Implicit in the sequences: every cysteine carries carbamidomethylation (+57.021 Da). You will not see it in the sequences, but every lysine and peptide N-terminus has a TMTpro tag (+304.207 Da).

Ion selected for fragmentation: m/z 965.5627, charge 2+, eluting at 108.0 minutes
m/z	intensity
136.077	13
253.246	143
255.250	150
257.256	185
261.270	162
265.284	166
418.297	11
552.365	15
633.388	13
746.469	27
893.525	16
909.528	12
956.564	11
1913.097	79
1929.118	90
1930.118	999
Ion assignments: 136.077 imm(Y), 418.297 b1, 552.365 y2, 633.388 b3, 746.469 b4, 893.525 y5, 909.528 b5, 956.564 precursor-H2O++, 1930.118 precursor
Putative peptide: LNTIYQNNLTK (prob. 90%)
Modifications: only the fixed ones; Chemical formula: C74[13C]14H146N18[15N]4O25; Precursor error: -3.7 ppm; Share of listed intensity explained: 53%; Backbone bonds with an ion: 6 of 10; From protein: Glutathione reductase (Gsr, A0A3L7IJ87); Location: 130-140; Taxon: Cricetulus griseus; Residues whose order the peaks leave open: N2-T3, N7-L9, T10-K11

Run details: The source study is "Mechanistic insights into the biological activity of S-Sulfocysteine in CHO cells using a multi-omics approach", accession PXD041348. Sample source (organism): Cricetulus griseus. Experimental condition: run type: fraction series; strain: CHO-K1 GS; material: cells; extract: tryptic peptides, high pH reversed-phase fraction; fraction: fraction 4. Proteolytic enzyme: trypsin. Run on timsTOF Pro.